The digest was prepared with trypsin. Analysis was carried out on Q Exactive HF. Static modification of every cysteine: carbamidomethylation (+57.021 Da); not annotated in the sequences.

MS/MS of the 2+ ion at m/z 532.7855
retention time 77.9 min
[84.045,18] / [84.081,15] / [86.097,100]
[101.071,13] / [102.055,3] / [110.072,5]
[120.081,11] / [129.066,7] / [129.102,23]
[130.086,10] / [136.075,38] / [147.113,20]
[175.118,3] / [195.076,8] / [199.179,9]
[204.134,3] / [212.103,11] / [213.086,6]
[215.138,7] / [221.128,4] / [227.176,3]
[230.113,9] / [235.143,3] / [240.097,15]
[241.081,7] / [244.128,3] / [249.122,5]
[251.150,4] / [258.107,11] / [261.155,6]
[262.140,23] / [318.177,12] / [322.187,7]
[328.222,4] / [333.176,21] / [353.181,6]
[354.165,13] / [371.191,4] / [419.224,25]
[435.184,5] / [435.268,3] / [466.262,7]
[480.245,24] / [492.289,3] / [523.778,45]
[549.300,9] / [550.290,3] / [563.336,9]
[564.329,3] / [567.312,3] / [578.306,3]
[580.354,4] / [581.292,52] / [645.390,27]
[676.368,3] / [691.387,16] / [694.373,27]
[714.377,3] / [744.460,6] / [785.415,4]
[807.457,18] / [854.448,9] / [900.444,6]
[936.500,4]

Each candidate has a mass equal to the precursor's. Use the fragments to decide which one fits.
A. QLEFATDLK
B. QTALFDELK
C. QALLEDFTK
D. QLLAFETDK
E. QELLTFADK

Choose E, QELLTFADK. Totals of matched b and y ions: 4 for A, 3 for B, 2 for C, 3 for D and 10 for E.

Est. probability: 0.99
Peak assignments:
86.10,immonium L/I
581.29,y5+
523.78,parent-H2O++
694.37,y6+
480.25,y4+
262.14,y2+
129.10,y1-H2O+
333.18,y3+
147.11,y1+
84.05,immonium E-H2O
807.46,y7+
240.10,b2-H2O+
84.08,immonium K-NH3
354.17,b3-NH3+
101.07,a1+
120.08,immonium F
258.11,b2+
130.09,y1-NH3+
230.11,a2+
199.18,internal LL-CO
241.08,b2-NH3+
215.14,internal LT
466.26,b4-H2O+
900.44,b8-H2O+
353.18,b3-H2O+
435.18,internal TFAD
249.12,internal TF
936.50,y8+
371.19,b3+
328.22,internal LLT
221.13,internal TF-CO
785.42,b7-H2O+
227.18,internal LL
102.06,immonium E
244.13,y2-H2O+
567.31,b5-H2O+
676.37,y6-H2O+
714.38,b6-H2O+